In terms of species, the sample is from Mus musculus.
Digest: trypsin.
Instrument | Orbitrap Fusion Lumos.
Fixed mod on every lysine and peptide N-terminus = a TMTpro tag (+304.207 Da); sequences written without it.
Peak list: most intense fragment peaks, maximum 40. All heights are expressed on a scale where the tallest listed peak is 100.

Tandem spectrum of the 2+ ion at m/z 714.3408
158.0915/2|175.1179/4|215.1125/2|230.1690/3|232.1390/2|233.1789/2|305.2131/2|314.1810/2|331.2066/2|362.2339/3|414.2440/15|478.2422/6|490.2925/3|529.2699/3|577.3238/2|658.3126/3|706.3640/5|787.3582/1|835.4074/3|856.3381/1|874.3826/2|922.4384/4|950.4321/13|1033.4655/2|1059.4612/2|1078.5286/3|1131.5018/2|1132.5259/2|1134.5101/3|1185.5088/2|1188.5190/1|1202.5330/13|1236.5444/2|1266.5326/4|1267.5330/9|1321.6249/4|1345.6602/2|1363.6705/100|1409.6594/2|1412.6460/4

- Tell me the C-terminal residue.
  Arginine, i.e. R.

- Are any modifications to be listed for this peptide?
  Yes, the peptide carries oxidation on M7.

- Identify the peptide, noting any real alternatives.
  GQSEEDM(ox)VGR
P(correct): 99%

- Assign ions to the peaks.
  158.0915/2 y1-NH3|175.1179/4 y1|215.1125/2 y2-NH3|230.1690/3 ?|232.1390/2 y2|233.1789/2 ?|305.2131/2 cleaved tag|314.1810/2 y3-NH3|331.2066/2 y3|362.2339/3 b1|414.2440/15 y4-CH4SO|478.2422/6 y4|490.2925/3 b2|529.2699/3 y5-CH4SO|577.3238/2 b3|658.3126/3 y6-CH4SO|706.3640/5 b4|787.3582/1 y7-CH4SO|835.4074/3 b5|856.3381/1 ?|874.3826/2 y8-CH4SO|922.4384/4 a6|950.4321/13 b6|1033.4655/2 b7-CH4SO|1059.4612/2 ?|1078.5286/3 ?|1131.5018/2 ?|1132.5259/2 ?|1134.5101/3 ?|1185.5088/2 ?|1188.5190/1 ?|1202.5330/13 ?|1236.5444/2 ?|1266.5326/4 ?|1267.5330/9 ?|1321.6249/4 ?|1345.6602/2 ?|1363.6705/100 ?|1409.6594/2 ?|1412.6460/4 ?

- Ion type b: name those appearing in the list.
  b1, b2, b3, b4, b5 and b6.